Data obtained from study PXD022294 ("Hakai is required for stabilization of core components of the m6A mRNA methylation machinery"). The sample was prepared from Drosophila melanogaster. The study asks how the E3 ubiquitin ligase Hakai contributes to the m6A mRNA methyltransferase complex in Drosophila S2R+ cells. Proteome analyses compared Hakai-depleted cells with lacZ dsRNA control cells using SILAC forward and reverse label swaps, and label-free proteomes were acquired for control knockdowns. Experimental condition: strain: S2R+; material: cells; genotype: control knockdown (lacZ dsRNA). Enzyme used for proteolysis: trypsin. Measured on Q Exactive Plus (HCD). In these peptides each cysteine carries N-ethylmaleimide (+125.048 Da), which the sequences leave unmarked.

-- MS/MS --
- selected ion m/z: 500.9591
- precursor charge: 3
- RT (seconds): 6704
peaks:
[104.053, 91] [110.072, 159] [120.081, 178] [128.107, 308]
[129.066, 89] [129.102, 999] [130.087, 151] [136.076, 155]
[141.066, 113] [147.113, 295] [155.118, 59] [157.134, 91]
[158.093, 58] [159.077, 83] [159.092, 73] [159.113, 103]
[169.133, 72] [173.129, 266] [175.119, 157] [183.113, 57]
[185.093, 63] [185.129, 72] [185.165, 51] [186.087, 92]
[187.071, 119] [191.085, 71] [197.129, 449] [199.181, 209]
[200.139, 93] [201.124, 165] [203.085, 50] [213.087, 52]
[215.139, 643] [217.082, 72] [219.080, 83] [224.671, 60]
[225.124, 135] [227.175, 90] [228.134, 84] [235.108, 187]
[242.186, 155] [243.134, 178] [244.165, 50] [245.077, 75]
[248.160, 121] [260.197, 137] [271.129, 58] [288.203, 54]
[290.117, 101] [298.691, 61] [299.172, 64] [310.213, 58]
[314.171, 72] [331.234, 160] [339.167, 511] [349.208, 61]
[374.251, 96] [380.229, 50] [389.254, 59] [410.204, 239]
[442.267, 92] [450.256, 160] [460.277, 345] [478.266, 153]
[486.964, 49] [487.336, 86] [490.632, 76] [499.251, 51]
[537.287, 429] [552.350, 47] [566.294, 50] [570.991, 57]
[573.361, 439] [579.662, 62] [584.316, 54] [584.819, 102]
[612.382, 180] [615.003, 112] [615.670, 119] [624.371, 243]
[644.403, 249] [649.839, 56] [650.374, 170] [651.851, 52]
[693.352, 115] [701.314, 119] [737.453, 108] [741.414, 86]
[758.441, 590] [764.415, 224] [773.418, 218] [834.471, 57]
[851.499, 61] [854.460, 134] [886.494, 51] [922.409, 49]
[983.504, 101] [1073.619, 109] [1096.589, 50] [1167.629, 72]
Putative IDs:
* ADLKPVLNISTTTK, 99%
Mods: none; Molecular formula: C66H117N17O22; Monoisotopic mass: 1499.8559 Da; Mass error: -0.3 ppm; Bond coverage: 10 of 13; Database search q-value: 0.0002; Source protein: Putative helicase Ski2 (tst, Q9BI21); Protein's organism: Drosophila melanogaster; Observed mass: 1499.855 Da
Fragment assignments:
129.102 → y1-H2O
130.087 → y1-NH3
147.113 → y1
159.077 → a2
187.071 → b2
248.160 → y2
349.208 → y3
450.256 → y4
537.287 → y5
624.371 → b6
650.374 → y6
737.453 → b7
764.415 → y7
834.471 → b8-NH3
851.499 → b8
1073.619 → y10
Probable co-eluting peptide: LSMALESESYIKK, 3+, precursor 500.26. Ions: b2 201.124, y7 854.460, y8 983.504, y9 1096.589, y10 1167.629